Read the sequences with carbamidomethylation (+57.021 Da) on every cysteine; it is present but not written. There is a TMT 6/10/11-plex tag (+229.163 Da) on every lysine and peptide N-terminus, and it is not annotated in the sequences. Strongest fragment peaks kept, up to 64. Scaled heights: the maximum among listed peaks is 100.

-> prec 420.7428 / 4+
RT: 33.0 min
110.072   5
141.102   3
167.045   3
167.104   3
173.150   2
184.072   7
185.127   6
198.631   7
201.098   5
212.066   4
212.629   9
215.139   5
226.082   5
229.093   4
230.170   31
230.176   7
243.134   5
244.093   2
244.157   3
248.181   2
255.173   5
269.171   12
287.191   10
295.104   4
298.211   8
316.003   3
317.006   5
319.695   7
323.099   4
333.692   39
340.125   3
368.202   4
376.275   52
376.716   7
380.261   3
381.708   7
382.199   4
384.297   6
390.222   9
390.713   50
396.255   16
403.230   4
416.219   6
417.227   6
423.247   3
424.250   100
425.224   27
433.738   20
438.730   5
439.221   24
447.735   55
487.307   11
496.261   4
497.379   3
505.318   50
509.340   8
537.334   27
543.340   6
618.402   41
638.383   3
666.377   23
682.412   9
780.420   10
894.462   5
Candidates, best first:
- GHLENNPALEK (99%)
Modifications: only the fixed ones; Elemental formula: C68[13C]8H124N18[15N]2O22; Monoisotopic mass: 1678.9408 Da; Matched intensity: 77%; Precursor neutral mass: 1678.942 Da
Peak assignments:
110.072	H immonium
185.127	int AL
201.098	int NN-CO
212.629	b2^2
215.139	int LE-CO
226.082	int EN-H2O
229.093	int NN
230.170	tag ion
243.134	int LE
244.093	int EN
244.157	y2-H2O^2
269.171	b3^2
287.191	b1
333.692	b4^2
376.275	y1
381.708	b5-H2O^2
382.199	b5-NH3^2
390.713	b5^2
396.255	a2
424.250	b2
438.730	b6-H2O^2
439.221	b6-NH3^2
447.735	b6^2
487.307	y2-H2O
496.261	b7^2
505.318	y2
509.340	a3
537.334	b3
618.402	y3
638.383	a4
666.377	b4
780.420	b5
894.462	b6

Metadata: Taxon: Homo sapiens. Methanol/chloroform precipitation, urea lysis, LysC/trypsin digestion, C18 SepPak desalting, TMT labelling, pooling, high-pH reversed-phase fractionation (8 fractions); Q Exactive HF. Sample details: run type: fraction series; material: cells; fraction: 3. Protein digestion was performed with trypsin. Recorded with HCD fragmentation (instrument: Q Exactive HF).